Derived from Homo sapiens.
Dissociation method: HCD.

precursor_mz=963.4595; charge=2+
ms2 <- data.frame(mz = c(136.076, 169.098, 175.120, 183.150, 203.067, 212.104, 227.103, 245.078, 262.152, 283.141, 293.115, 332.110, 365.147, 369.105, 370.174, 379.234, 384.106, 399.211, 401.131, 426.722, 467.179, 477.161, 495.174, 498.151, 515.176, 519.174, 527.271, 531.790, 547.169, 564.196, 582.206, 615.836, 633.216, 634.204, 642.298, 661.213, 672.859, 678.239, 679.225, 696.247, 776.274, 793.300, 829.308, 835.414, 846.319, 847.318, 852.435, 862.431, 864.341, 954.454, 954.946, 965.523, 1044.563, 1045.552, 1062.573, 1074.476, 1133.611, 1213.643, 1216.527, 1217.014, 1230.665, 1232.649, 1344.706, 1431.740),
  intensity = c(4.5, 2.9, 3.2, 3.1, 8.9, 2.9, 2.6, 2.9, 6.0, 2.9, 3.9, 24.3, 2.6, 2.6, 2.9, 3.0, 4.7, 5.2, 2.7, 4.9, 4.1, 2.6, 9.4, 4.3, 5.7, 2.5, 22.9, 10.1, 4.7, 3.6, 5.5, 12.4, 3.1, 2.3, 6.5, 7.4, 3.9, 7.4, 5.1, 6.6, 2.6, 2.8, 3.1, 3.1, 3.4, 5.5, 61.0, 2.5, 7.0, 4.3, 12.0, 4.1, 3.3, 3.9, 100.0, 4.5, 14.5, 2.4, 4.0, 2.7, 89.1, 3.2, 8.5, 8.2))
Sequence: SDEYSNPAPLPLDQHSR (confidence 0.99)
Mods: none
Calculated monoisotopic mass: 1924.8915 Da
Precursor mass error: +6.7 ppm
Bonds covered: 14 of 16
Protein match: Leupaxin (LPXN, O60711)
Precursor neutral mass: 1924.904 Da
Stretches of unproven order: S1-D2, P11-L12
Annotation: 136.076 -> immonium Y; 169.098 -> internal-PA; 175.120 -> y1; 203.067 -> b2; 212.104 -> internal-NP; 245.078 -> internal-DE; 262.152 -> y2; 283.141 -> internal-NPA; 293.115 -> internal-EY; 332.110 -> b3; 365.147 -> internal-YSN; 370.174 -> internal-SNPA; 379.234 -> internal-PAPL; 399.211 -> y3; 467.179 -> a4; 477.161 -> b4-H2O; 495.174 -> b4; 527.271 -> y4; 531.790 -> y9^2; 564.196 -> b5-H2O; 582.206 -> b5; 615.836 -> y11^2; 642.298 -> y5; 672.859 -> y12^2; 678.239 -> b6-H2O; 679.225 -> b6-NH3; 696.247 -> b6; 776.274 -> b7-NH3; 793.300 -> b7; 835.414 -> y7-NH3; 847.318 -> b8-NH3; 852.435 -> y7; 862.431 -> y15^2; 864.341 -> b8; 954.454 -> prec-H2O^2; 954.946 -> prec-NH3^2; 965.523 -> y8; 1044.563 -> y9-H2O; 1045.552 -> y9-NH3; 1062.573 -> y9; 1074.476 -> b10; 1133.611 -> y10; 1213.643 -> y11-NH3; 1230.665 -> y11; 1344.706 -> y12; 1431.740 -> y13